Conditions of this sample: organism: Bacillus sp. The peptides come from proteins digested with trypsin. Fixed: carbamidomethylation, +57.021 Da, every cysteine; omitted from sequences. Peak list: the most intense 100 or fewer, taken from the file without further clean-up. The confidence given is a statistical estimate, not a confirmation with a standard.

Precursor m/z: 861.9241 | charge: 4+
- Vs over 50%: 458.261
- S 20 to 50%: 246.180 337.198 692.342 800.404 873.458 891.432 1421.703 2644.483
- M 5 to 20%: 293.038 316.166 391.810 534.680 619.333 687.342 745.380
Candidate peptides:
  HAKPEEQAPIYSHIHFTSDLDEVLNDPDVK (confidence 60%)
Assigned peaks:
mz,ion
458.261,y4+
246.180,y2+
800.404,y7+
891.432,b8+
692.342,b6+
337.198,b3+
687.342,y6+